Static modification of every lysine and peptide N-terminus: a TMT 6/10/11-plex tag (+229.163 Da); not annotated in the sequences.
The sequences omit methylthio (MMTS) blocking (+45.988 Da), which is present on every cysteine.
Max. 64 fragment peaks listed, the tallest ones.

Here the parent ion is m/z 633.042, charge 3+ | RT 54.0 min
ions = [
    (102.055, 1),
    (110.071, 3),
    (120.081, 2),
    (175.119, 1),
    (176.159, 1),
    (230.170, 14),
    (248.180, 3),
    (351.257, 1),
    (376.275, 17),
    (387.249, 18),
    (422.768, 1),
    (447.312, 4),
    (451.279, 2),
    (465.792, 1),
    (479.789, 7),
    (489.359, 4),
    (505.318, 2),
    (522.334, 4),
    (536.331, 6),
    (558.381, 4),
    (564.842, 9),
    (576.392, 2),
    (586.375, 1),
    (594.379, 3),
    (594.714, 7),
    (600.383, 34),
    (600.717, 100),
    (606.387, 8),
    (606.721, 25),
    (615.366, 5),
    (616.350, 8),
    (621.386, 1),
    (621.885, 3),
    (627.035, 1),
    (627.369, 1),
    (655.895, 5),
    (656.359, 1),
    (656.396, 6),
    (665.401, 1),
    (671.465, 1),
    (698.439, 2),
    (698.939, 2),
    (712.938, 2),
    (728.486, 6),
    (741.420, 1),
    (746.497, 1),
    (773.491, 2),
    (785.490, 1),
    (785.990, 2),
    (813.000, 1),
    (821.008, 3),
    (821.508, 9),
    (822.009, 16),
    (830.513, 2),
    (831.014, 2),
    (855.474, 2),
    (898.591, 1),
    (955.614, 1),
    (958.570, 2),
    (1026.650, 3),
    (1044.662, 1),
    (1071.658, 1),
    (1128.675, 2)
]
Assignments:
* 376.28 = y(1)
* 489.36 = y(2)
* 656.36 = y(3)
* 773.49 = b(3)
* 387.25 = b(3) 2+
* 422.77 = b(4) 2+
* 451.28 = b(5) 2+
* 958.57 = b(6)
* 479.79 = b(6) 2+
* 1071.66 = b(7)
* 536.33 = b(7) 2+
* 1128.68 = b(8)
* 564.84 = b(8) 2+
* 621.39 = b(9) 2+
* 558.38 = y(3)-H3PO4
* 671.47 = y(4)-H3PO4
* 728.49 = y(5)-H3PO4
* 898.59 = y(7)-H3PO4
* 955.61 = y(8)-H3PO4
* 1026.65 = y(9)-H3PO4
* 655.90 = b(10)-H3PO4 2+
* 600.38 = precursor-H3PO4 3+
* 627.04 = precursor-H2O 3+
* 627.37 = precursor-NH3 3+
* 230.17 = tag ion
* 656.40 = b(10)-H3PO4 2+ isotope
Best candidate: KADAGGLGIS(ph)IK
Reliability: very high
Alternatives: none close
Chemical formula: C73[13C]12H149N17[15N]3O25P | Backbone bonds with an ion: 9 of 11 | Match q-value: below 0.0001 | Organism: Mus musculus | Neutral mass: 1896.104 Da | Order not shown by the fragments: K1-D3

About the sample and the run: The biological source of the sample is Mus musculus. Experimental condition: strain: C57BL/6J; material: quadriceps muscle; extract: TiO2 phosphopeptide enrichment (acetyl-lysine flow-through); sex: female; mixed groups: young, aged, aged + Corylin, pooled reference. The proteins had been digested by trypsin. Spectra were acquired on Orbitrap Fusion Lumos.